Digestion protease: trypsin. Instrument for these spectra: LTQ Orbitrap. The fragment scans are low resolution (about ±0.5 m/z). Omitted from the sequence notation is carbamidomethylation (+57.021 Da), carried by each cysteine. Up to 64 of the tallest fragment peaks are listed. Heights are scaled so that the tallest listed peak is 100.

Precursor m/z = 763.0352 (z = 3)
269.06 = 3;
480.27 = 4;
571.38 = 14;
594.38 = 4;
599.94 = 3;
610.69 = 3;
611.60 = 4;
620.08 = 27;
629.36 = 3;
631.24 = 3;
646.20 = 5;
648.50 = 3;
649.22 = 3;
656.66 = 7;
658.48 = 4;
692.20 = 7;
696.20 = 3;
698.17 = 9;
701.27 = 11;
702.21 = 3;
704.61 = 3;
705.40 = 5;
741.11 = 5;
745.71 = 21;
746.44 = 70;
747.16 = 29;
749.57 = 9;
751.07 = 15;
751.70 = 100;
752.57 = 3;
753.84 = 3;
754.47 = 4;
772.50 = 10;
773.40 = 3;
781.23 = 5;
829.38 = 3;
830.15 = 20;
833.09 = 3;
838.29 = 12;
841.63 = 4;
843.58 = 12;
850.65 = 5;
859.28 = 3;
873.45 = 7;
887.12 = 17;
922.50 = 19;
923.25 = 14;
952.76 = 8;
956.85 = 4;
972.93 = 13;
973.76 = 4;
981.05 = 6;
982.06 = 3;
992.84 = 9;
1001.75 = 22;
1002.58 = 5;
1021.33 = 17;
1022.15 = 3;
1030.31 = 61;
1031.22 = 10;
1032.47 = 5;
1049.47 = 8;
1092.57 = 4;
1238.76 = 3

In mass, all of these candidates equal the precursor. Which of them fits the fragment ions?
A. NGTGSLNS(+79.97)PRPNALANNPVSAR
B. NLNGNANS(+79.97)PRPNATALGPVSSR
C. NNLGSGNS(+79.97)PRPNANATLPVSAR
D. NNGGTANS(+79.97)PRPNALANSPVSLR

Choose D, NNGGTANS(+79.97)PRPNALANSPVSLR.

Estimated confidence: very high, 99%
Peak annotations: 658.48 (y6), 772.50 (y7), 843.58 (y8), 1238.76 (y12), 620.08 (y12²⁺), 698.17 (y13²⁺), 746.44 (y14²⁺), 830.15 (y15²⁺), 887.12 (y16²⁺), 922.50 (y17²⁺), 972.93 (y18²⁺), 1001.75 (y19²⁺), 1030.31 (y20²⁺), 629.36 (b7), 1049.47 (b10), 754.47 (y7-H2O), 781.23 (y15-H3PO4²⁺), 838.29 (y16-H3PO4²⁺), 873.45 (y17-H3PO4²⁺), 952.76 (y19-H3PO4²⁺), 981.05 (y20-H3PO4²⁺), 269.06 (b3-NH3), 749.57 (b15-H2O²⁺), 571.38 (y5 or y11²⁺), 1021.33 (y20-H2O²⁺ or a10), 773.40 (y7 13C)